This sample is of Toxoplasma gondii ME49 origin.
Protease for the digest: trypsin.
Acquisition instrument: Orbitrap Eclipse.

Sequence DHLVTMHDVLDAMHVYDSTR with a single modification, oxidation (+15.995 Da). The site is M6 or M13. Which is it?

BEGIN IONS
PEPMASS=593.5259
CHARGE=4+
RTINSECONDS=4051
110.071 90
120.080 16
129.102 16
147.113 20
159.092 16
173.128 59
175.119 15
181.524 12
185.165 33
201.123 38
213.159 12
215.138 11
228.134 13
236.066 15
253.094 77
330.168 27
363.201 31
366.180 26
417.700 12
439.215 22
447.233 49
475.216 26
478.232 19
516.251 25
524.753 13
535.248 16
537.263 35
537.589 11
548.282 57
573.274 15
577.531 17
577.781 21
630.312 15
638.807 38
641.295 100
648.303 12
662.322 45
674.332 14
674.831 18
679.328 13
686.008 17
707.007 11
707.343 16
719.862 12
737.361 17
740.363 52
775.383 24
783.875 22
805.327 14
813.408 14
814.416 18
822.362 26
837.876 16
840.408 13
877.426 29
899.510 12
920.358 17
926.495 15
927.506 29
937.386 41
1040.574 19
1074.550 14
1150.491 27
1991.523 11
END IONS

Agreement with b8++ at 475.216, b11++ at 638.807 and y14++ at 837.876 is found for M13 but not for M6. The site turns out to be M13: DHLVTMHDVLDAM(ox)HVYDSTR.

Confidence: 0.99
Peaks accounted for: y1 at 175.119; y3 at 363.201; y4 at 478.232; y5 at 641.295; y6 at 740.363; y7 at 877.426; y7++ at 439.215; y14++ at 837.876; y18+++ at 707.007; b2 at 253.094; b3 at 366.180; b7++ at 417.700; b8++ at 475.216; b9++ at 524.753; b11++ at 638.807; b12++ at 674.332; b4-H2O at 447.233; b5-H2O at 548.282; b6-H2O at 679.328; parent-CH4SO++++ at 577.531; int. VT-CO at 173.128; int. LV-CO at 185.165; int. VT at 201.123; int. LV at 213.159; H immonium at 110.071; parent-CH4SO++++ 13C at 577.781; b12++ 13C at 674.831; y18+++ 13C at 707.343